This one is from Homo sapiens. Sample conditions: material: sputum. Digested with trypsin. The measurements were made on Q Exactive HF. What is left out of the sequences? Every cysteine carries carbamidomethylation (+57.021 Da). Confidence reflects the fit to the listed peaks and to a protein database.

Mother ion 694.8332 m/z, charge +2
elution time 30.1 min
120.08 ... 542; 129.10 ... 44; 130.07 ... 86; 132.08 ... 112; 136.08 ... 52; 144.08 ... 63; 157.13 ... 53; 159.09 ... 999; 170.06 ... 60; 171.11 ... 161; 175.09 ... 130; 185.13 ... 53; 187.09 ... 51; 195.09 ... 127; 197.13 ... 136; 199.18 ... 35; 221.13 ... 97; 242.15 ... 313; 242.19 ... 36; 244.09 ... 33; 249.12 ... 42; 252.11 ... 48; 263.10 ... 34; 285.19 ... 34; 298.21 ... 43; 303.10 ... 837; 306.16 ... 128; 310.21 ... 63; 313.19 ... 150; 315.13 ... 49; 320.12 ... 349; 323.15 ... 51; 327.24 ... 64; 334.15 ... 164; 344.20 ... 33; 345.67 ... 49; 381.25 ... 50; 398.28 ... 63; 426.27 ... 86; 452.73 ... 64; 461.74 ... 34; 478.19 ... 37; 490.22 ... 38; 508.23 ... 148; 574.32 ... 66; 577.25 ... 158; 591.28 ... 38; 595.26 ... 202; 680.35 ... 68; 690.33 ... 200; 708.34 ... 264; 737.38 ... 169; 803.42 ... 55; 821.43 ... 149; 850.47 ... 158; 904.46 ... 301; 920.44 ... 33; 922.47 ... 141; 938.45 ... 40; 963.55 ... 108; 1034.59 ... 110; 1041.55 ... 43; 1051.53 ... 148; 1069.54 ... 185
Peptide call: GHGAGGASILTFWD [99%]
Chemical formula: C63H89N17O19; Calculated monoisotopic mass: 1387.6521 Da; Mass error: -0.2 ppm; Share of listed intensity explained: 57%; Backbone bonds with an ion: 9 of 13; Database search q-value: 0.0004; Neutral mass: 1387.652 Da
Fragment ions: W immonium 159.09, F immonium 120.08, y2 320.12, b11-18 904.46, b9 708.34, b8 595.26, b9-18 690.33, b12 1069.54, internal-FW 334.15, b8-18 577.25, b10 821.43, b7 508.23, b12-18 1051.53, b11 922.47, internal-FW-28 306.16, b2 195.09, internal-TF-28 221.13, a9 680.35, b11-18^2 452.73, b10-18 803.42, b4 323.15, b9-18^2 345.67, b3 252.11, a12 1041.55, internal-TF 249.12, b7-18 490.22, b11^2 461.74